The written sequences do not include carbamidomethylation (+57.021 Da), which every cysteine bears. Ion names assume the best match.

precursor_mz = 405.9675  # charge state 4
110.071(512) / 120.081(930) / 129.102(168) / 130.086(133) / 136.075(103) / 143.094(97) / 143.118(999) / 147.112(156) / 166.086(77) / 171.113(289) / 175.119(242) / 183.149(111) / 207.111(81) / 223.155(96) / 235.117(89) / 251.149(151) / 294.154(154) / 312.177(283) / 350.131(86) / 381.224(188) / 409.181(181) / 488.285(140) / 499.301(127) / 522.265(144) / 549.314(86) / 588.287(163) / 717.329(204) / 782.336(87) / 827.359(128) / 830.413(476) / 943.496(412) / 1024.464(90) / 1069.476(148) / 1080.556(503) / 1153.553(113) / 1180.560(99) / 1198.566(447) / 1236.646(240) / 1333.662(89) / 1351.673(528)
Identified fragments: 175.12 y1 +R; 312.18 y2 +H; 588.29 y4 +FE; 717.33 y5 +E; 830.41 y6 +L; 943.50 y7 +L; 1080.56 y8 +H; 1236.65 y10 +GV; 1351.67 y11 +D; 171.11 b2 +VA; 1333.66 y11-H2O; 143.12 a2; 223.16 int. HL-CO; 251.15 int. HL; 294.15 int. GVH; 409.18 int. DGVH; 110.07 H immonium; 120.08 F immonium
Match: VAVDGVHLLEFEHR
Match confidence: secure
Precursor mass error: -0.7 ppm
Cleavages seen: 10 of 13
Protein's organism: Danio rerio

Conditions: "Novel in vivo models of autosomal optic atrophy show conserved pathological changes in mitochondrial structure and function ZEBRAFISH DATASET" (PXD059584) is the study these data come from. The sample was sourced from Danio rerio. Protease used: trypsin. The data come from Q Exactive. The software merged each recognised isotope cluster into one peak at charge 1.